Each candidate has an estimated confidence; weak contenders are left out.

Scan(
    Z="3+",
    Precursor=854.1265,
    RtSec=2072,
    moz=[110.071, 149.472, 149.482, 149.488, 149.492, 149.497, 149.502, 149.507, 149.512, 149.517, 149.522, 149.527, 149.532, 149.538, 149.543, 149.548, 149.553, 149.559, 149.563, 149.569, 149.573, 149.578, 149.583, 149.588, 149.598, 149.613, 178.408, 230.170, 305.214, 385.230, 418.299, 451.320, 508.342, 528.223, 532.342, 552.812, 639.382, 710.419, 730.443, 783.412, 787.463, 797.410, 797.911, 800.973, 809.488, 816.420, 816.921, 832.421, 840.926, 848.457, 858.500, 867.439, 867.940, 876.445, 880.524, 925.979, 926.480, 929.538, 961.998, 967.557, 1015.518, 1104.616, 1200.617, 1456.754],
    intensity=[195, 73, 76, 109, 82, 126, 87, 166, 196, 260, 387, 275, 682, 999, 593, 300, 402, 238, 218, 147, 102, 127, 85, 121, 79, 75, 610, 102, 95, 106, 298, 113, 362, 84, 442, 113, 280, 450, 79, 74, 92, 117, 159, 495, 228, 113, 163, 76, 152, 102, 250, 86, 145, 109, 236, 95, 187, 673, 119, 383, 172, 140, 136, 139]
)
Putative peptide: [+304.2071]-LNPTGAAPAGC[+57.0215]AAHSAVAMGK[+304.2071]
Estimated probability: 0.99
Molecular formula: C97[13C]14H184N28[15N]4O32S2
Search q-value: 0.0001
Source protein: Rab9 effector protein with kelch motifs (RABEPK, Q7Z6M1)
Position in protein: 233-253
Species: Homo sapiens
Observed mass: 2559.358 Da
What each peak is:
y1 +K[+304.2071]	451.320
y2 +G	508.342
y3 +M	639.382
y4 +A	710.419
y5 +V	809.488
y6 +A	880.524
y7 +S	967.557
y8 +H	1104.616
y8(2+)	552.812
y14(2+)	816.420
b1 +[+304.2071]-L	418.299
b2 +N	532.342
b4 +PT	730.443
b5 +G	787.463
b6 +A	858.500
b7 +A	929.538
b13	1456.754
b14(2+) +H	797.410
b15(2+) +S	840.926
b16(2+) +A	876.445
b17(2+) +V	925.979
b15-NH3(2+)	832.421
b16-H2O(2+)	867.439
b16-NH3(2+)	867.940
parent-NH3(3+)	848.457
internal PAGC[+57.0215]AA	528.223
imm H	110.071
intact tag	305.214
b14(2+) M+1	797.911
y14(2+) M+1	816.921
b17(2+) M+1	926.480

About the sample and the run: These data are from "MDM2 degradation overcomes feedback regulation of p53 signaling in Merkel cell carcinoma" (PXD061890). The sample was prepared from Homo sapiens. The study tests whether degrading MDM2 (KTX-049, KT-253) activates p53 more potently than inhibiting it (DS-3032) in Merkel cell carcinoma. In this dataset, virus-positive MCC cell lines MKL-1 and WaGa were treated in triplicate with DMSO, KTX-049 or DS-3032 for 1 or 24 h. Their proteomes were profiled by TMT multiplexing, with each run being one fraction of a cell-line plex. Enzyme used for proteolysis: trypsin. The instrument was Orbitrap Fusion Lumos, and the fragmentation method was HCD.